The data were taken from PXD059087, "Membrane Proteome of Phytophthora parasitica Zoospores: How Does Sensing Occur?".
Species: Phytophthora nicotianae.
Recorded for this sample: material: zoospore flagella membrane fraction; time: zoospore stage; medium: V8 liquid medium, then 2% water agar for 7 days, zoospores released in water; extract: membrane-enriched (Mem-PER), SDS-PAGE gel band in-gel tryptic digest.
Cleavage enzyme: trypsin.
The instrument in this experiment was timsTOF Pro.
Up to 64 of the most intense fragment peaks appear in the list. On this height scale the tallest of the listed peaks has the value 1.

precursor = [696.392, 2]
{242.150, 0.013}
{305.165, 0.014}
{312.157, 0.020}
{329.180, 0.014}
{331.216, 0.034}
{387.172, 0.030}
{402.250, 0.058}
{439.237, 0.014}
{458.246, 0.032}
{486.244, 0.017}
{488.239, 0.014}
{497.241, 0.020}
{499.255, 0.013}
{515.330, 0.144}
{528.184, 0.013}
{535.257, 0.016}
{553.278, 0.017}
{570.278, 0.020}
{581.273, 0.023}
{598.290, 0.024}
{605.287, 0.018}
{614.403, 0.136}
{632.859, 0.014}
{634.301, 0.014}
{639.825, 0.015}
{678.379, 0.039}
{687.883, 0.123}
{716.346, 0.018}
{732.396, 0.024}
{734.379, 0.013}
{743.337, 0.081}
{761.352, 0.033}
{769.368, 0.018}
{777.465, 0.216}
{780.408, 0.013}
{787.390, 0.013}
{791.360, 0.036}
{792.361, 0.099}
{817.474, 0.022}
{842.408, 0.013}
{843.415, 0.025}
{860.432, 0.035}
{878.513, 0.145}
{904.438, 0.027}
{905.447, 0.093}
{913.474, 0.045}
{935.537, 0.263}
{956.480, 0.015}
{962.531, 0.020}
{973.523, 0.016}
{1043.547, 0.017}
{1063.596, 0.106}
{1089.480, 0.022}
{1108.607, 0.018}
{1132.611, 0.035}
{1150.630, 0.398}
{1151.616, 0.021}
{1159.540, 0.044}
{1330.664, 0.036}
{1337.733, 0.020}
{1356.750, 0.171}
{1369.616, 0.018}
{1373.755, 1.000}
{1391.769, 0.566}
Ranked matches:
- QLSQGTYVLAVGR	99%
Mods: none
Intensity explained: 52%
Observed mass: 1390.769 Da
Order not shown by the fragments: Q1-L2, V11-R13
Annotated peaks:
{242.150, 0.013} (b2)
{305.165, 0.014} (?)
{312.157, 0.020} (b3-NH3)
{329.180, 0.014} (b3)
{331.216, 0.034} (y3)
{387.172, 0.030} (?)
{402.250, 0.058} (y4)
{439.237, 0.014} (b4-H2O)
{458.246, 0.032} (?)
{486.244, 0.017} (?)
{488.239, 0.014} (?)
{497.241, 0.020} (b5-NH3)
{499.255, 0.013} (?)
{515.330, 0.144} (y5)
{528.184, 0.013} (?)
{535.257, 0.016} (?)
{553.278, 0.017} (?)
{570.278, 0.020} (?)
{581.273, 0.023} (?)
{598.290, 0.024} (b6-NH3)
{605.287, 0.018} (?)
{614.403, 0.136} (y6)
{632.859, 0.014} (?)
{634.301, 0.014} (?)
{639.825, 0.015} (?)
{678.379, 0.039} (?)
{687.883, 0.123} (p-NH3^2)
{716.346, 0.018} (?)
{732.396, 0.024} (?)
{734.379, 0.013} (?)
{743.337, 0.081} (?)
{761.352, 0.033} (b7-NH3)
{769.368, 0.018} (?)
{777.465, 0.216} (y7)
{780.408, 0.013} (?)
{787.390, 0.013} (?)
{791.360, 0.036} (?)
{792.361, 0.099} (?)
{817.474, 0.022} (?)
{842.408, 0.013} (?)
{843.415, 0.025} (?)
{860.432, 0.035} (b8-NH3)
{878.513, 0.145} (y8)
{904.438, 0.027} (?)
{905.447, 0.093} (?)
{913.474, 0.045} (?)
{935.537, 0.263} (y9)
{956.480, 0.015} (?)
{962.531, 0.020} (?)
{973.523, 0.016} (?)
{1043.547, 0.017} (b10-H2O)
{1063.596, 0.106} (y10)
{1089.480, 0.022} (?)
{1108.607, 0.018} (?)
{1132.611, 0.035} (y11-H2O)
{1150.630, 0.398} (y11)
{1151.616, 0.021} (?)
{1159.540, 0.044} (?)
{1330.664, 0.036} (?)
{1337.733, 0.020} (?)
{1356.750, 0.171} (?)
{1369.616, 0.018} (?)
{1373.755, 1.000} (?)
{1391.769, 0.566} (p)